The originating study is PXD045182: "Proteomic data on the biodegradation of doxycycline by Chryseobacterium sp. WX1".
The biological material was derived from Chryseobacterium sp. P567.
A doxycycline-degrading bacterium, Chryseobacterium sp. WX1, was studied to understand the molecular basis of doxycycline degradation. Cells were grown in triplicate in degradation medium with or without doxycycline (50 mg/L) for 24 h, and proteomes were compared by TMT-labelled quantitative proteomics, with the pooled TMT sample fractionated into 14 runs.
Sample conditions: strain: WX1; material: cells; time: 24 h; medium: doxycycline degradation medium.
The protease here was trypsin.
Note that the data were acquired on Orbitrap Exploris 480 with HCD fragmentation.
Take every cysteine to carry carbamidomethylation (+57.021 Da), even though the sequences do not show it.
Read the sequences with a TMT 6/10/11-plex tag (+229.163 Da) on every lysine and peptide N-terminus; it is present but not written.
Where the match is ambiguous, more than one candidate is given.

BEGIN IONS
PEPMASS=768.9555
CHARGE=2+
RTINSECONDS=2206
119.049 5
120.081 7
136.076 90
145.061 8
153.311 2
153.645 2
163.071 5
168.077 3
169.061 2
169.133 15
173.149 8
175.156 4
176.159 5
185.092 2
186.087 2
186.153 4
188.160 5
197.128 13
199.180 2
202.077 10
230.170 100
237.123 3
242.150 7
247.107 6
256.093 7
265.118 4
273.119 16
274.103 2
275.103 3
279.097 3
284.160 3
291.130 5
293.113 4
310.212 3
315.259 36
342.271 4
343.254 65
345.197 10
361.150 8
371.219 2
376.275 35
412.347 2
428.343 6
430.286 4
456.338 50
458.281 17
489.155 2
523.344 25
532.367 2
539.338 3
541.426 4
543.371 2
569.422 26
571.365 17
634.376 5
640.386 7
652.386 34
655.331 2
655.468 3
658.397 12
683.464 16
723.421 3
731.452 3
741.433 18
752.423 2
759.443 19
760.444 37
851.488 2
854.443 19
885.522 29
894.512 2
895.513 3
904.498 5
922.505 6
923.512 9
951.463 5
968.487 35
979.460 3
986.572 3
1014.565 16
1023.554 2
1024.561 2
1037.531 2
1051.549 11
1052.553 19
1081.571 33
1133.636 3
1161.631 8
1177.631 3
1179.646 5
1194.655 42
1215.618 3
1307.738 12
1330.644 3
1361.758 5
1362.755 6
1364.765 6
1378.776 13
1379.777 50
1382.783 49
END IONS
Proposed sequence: ILLNSDEFK (0.99)
Elemental formula: C65[13C]8H119N13[15N]2O20
Mass error: -0.0 ppm
Intensity explained: 51%
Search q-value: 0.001
Protein: DNA-directed RNA polymerase subunit alpha (rpoA, A0A1Z3W7H6)
Protein positions: 13-21
Measured neutral mass: 1535.896 Da
Peptide ends: one end was not made by the enzyme
Fragment assignments: 120.08: imm(F) | 230.17: intact tag | 315.26: a1 | 343.25: b1 | 376.28: y1 | 428.34: a2 | 456.34: b2 | 523.34: y2 | 541.43: a3 | 569.42: b3 | 634.38: y3-H2O | 652.39: y3 | 655.47: a4 | 683.46: b4 | 760.44: precursor-NH3²⁺ | 854.44: y5 | 885.52: b6 | 951.46: y6-NH3 | 968.49: y6 | 986.57: a7 | 1014.57: b7 | 1081.57: y7 | 1133.64: a8 | 1161.63: b8 | 1177.63: y8-NH3 | 1194.66: y8